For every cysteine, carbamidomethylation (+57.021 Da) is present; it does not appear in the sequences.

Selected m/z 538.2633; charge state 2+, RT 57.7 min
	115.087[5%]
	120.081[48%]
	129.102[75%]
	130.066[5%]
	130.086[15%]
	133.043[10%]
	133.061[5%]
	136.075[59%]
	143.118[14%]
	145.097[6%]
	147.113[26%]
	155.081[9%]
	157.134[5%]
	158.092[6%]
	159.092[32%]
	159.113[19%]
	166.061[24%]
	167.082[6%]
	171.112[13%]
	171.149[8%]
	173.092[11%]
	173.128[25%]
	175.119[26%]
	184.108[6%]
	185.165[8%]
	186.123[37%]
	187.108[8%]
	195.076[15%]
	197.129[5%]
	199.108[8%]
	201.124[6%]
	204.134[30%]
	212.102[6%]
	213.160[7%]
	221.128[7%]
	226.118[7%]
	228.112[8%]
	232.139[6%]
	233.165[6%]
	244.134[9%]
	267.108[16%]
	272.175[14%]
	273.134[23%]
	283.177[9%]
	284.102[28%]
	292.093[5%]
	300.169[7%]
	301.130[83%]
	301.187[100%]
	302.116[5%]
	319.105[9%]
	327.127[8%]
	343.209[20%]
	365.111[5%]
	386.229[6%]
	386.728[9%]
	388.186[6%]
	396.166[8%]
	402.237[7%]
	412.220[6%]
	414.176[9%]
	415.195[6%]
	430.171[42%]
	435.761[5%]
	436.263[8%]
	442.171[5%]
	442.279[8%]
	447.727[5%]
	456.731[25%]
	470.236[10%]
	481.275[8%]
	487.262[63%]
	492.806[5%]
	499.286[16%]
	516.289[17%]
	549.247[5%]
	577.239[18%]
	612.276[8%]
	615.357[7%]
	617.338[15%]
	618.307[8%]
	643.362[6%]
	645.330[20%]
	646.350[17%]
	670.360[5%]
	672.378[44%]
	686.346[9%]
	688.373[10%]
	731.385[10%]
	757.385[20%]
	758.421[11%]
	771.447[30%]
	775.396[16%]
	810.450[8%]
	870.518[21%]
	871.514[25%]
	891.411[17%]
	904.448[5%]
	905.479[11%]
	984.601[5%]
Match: YHEFPTPGK, probability 99%
Modifications: none
Chemical formula: C51H70N12O14
Monoisotopic mass: 1074.5134 Da
Precursor mass error: -1.3 ppm
Bonds covered: 8 of 8
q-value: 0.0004
Protein: Fused malic enzyme oxidoreductase phosphotransacetylase (maeB1, Q1LIV8)
Position in protein: 115-123
Species: Cupriavidus metallidurans
Assignments:
301.187 y3
301.130 b2
129.102 y1-18
136.075 Y immonium
120.081 F immonium
430.171 b3
186.123 y2-18
204.134 y2
147.113 y1
456.731 y8^2+
273.134 a2
757.385 y7-18
577.239 b4
646.350 y6
775.396 y7
499.286 y5
130.086 y1-17
283.177 y3-18
414.176 HEF internal
481.275 y5-18
187.108 y2-17
396.166 HEF-18 internal
402.237 y4
549.247 a4
447.727 y8-18^2+

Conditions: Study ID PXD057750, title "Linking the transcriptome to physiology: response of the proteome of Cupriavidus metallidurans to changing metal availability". Organism of origin: Cupriavidus metallidurans CH34. Sample conditions: medium: Tris-buffered mineral salt medium with sodium gluconate. The enzyme used for digestion was trypsin. Instrument used: Orbitrap Exploris 480. Fragmentation used: HCD.